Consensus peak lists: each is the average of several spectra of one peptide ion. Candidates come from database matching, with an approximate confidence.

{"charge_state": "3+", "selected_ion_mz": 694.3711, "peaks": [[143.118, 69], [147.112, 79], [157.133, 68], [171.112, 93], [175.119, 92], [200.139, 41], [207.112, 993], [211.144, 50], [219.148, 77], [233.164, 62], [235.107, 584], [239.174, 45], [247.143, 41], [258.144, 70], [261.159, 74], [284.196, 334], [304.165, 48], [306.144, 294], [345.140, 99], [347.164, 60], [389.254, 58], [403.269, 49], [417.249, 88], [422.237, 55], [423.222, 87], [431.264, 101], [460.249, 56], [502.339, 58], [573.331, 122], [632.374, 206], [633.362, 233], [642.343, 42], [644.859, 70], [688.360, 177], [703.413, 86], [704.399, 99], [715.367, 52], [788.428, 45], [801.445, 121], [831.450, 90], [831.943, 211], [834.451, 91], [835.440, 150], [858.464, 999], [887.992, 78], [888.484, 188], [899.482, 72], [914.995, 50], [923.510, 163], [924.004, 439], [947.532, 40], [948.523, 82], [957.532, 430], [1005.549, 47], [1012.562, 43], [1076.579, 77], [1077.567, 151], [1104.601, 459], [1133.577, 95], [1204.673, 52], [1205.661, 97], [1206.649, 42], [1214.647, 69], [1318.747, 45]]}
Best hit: AYALSEQLKEIMAPLFQ[Deamidated]K
Confidence in the match: confident
Theoretical neutral mass: 2080.0915 Da
Cleavages seen: 13 of 17
From protein: Ketol-acid reductoisomerase (NADP(+)) (ilvC, P05793)
What each peak is:
207.112,a2
235.107,b2
924.004,y16++
306.144,b3
633.362,y5
831.943,y14++
888.484,y15++
1077.567,y9
835.440,y7
345.140,internal-SEQ
704.399,y6
1205.661,y10
1133.577,b10
423.222,y3
948.523,y8
147.112,y1
261.159,internal-LF
258.144,y2-H2O
233.164,internal-LF-CO
914.995,y16-H2O++
211.144,internal-PL
788.428,y13++
1318.747,y11
1206.649,y10 M+1

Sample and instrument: The sample originates from Escherichia coli. Frag. method: HCD.